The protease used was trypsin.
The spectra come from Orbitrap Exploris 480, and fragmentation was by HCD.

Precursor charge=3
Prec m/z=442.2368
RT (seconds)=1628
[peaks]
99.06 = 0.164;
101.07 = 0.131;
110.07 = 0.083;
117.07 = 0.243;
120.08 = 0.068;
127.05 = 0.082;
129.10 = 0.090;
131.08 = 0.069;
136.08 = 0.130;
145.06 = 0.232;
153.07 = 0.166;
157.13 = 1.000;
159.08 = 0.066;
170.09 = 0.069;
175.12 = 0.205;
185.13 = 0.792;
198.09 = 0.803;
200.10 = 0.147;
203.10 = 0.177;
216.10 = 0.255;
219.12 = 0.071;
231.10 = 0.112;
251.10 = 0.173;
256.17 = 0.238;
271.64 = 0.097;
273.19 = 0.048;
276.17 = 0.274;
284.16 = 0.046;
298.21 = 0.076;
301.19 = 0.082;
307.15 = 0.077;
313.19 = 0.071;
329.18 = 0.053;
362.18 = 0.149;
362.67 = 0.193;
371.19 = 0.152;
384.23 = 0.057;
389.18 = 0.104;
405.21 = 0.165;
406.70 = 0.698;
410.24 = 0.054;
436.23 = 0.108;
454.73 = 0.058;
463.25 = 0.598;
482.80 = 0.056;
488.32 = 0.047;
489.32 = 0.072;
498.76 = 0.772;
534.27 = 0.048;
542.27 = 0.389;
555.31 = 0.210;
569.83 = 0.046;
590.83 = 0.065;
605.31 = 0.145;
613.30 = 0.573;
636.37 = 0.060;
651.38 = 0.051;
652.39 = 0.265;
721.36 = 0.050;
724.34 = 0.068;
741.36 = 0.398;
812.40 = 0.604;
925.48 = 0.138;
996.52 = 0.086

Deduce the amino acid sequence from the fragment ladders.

Precursor m/z 442.2368, charge 3+, neutral mass 1323.689 Da.

The y-ion series, read from the C-terminus, with a start of 19.018 (water plus a proton):
y1 175.12: +156.10 = R
y2 276.17: +101.05 = T
y3 405.21: +129.04 = E
y4 542.27: +137.06 = H
y5 613.30: +71.03 = A
y6 741.36: +128.06 = Q
y7 812.40: +71.04 = A
y8 925.48: +113.08 = L/I
y9 996.52: +71.04 = A
Taking the last y ion from MH+ leaves 328.18 = a gap, not read here

b series, reading in from the N-terminus, initial value a proton (1.007):
b2 145.06: +144.05 = a gap that may be G + S (this step gives no order)
b3 216.10: +71.04 = A
b4 329.18: +113.08 = L/I

That gives {144.05}ALALAQAHETR; these steps do not settle the rest. I and L are not distinguished.

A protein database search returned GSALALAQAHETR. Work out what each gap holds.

- GS: calculated 144.053, observed 144.05
Peptide mass: 1323.690 Da (calculated).

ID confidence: 99%
Peak labels: Imm-Q at 101.07 | Imm-H at 110.07 | a2 at 117.07 | b2-H2O at 127.05 | internal-SA-CO at 131.08 | b2 at 145.06 | internal-AL-CO at 157.13 | internal-SA at 159.08 | y1 at 175.12 | internal-AL at 185.13 | b3-H2O at 198.09 | internal-AQ at 200.10 | internal-ET-CO at 203.10 | b3 at 216.10 | internal-ET at 231.10 | internal-ALA at 256.17 | y4 2+ at 271.64 | y2 at 276.17 | internal-LAL at 298.21 | a4 at 301.19 | y5 2+ at 307.15 | internal-LAQ at 313.19 | b4 at 329.18 | y6-H2O 2+ at 362.18 | y6-NH3 2+ at 362.67 | y6 2+ at 371.19 | internal-ALAQ at 384.23 | y3 at 405.21 | y7 2+ at 406.70 | precursor-H2O 3+ at 436.23 | y8-NH3 2+ at 454.73 | y8 2+ at 463.25 | y9 2+ at 498.76 | y4 at 542.27 | y10 2+ at 555.31 | y11 2+ at 590.83 | y5 at 613.30 | y6-NH3 at 724.34 | y6 at 741.36 | y7 at 812.40 | y8 at 925.48 | y9 at 996.52